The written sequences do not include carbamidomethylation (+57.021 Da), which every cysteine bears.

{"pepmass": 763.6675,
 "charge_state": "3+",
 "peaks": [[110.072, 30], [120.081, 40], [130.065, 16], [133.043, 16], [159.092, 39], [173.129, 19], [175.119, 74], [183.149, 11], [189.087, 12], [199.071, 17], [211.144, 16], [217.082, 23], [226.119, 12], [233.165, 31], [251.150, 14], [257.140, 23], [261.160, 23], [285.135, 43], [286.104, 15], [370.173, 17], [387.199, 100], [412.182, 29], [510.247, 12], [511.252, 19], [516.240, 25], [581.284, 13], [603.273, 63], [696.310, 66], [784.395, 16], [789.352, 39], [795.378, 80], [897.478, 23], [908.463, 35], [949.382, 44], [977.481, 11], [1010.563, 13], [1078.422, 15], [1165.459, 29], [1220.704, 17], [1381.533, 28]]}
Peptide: HFPQADVISESECWSEPDR
Chance of being right: 99%
Mods: only the fixed ones; Calculated monoisotopic mass: 2287.9804 Da; Error: +0.1 ppm; Share of listed intensity explained: 82%; Bond coverage: 14 of 18; Residues whose order the peaks leave open: H1-F2, P3-Q4, S9-E10, P17-D18
Annotated peaks: 110.072 -> Imm-H | 120.081 -> Imm-F | 133.043 -> Imm-C(cam) | 159.092 -> Imm-W | 175.119 -> y1+ | 189.087 -> int SE-CO | 199.071 -> int SE-H2O | 217.082 -> int SE | 226.119 -> int PQ | 257.140 -> a2+ | 285.135 -> b2+ | 370.173 -> y3-NH3+ | 387.199 -> y3+ | 412.182 -> int PQAD | 510.247 -> b4+ | 511.252 -> int PQADV | 516.240 -> y4+ | 581.284 -> b5+ | 603.273 -> y5+ | 696.310 -> b6+ | 789.352 -> y6+ | 795.378 -> b7+ | 908.463 -> b8+ | 949.382 -> y7+ | 977.481 -> b9-H2O+ | 1078.422 -> y8+ | 1165.459 -> y9+ | 1381.533 -> y11+

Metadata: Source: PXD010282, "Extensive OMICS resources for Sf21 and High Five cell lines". Species in the dataset: Spodoptera frugiperda and Trichoplusia ni. Sample conditions: strain: Sf21; material: cells; extract: tryptic peptides, high pH reversed-phase prefractionated; method: MaxQuant Andromeda peak list, HCD FTMS. Protease for the digest: trypsin. Where isotope peaks gave a fragment's charge, it was converted to its singly charged m/z.